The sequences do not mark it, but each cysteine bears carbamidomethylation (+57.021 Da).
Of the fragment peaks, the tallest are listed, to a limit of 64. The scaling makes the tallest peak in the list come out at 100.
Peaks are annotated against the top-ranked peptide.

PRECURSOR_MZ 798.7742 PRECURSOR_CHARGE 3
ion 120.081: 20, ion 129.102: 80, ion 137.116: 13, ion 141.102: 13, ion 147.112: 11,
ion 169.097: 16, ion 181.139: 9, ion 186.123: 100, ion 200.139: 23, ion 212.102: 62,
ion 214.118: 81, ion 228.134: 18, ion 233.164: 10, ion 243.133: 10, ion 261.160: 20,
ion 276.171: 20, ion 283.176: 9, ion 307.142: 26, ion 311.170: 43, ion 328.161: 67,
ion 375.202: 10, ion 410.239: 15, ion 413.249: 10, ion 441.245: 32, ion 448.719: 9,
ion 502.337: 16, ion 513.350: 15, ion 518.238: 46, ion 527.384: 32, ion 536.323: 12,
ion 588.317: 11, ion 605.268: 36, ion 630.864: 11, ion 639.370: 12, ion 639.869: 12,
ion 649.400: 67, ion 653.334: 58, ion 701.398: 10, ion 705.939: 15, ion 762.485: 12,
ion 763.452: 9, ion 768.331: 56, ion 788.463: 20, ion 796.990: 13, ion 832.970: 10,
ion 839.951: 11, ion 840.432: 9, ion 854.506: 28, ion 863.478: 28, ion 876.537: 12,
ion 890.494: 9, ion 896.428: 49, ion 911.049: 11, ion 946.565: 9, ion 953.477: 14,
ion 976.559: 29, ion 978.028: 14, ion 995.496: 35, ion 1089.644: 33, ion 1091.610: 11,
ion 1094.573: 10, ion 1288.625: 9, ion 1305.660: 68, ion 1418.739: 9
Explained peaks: 147.112: y(1); 307.142: y(2); 518.238: y(4); 605.268: y(5); 768.331: y(6); 896.428: y(7); 448.719: y(7)++; 995.496: y(8); 1094.573: y(9); 1305.660: y(11); 653.334: y(11)++; 1418.739: y(12); 839.951: y(14)++; 214.118: b(2); 328.161: b(3); 441.245: b(4); 588.317: b(5); 863.478: b(7); 976.559: b(8); 1089.644: b(9); 129.102: y(1)-H2O; 1288.625: y(11)-NH3; 536.323: b(9)-H2O++; 186.123: a(2); 413.249: a(4); 200.139: int NI-CO; 212.102: int PN; 228.134: int NI; 233.164: int IF-CO; 261.160: int IF; 276.171: int FK; 311.170: int PNV; 375.202: int NIF; 410.239: int PNVV; 502.337: int KFII; 701.398: int PNVVKY; 120.081: imm(F)
Candidates, best first:
  NVNIFKFIIPNVVKYSPNCK | 99%
Modified residues: only the fixed ones | Monoisotopic mass: 2393.2930 Da | Mass error: +3.3 ppm | Share of listed intensity explained: 74% | Bonds covered: 16 of 19

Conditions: Material from Homo sapiens was analysed. Recorded for this sample: material: primary proximal tubular epithelial cells; method: SILAC spike-in (heavy reference), Q Exactive. The method of fragmentation was HCD.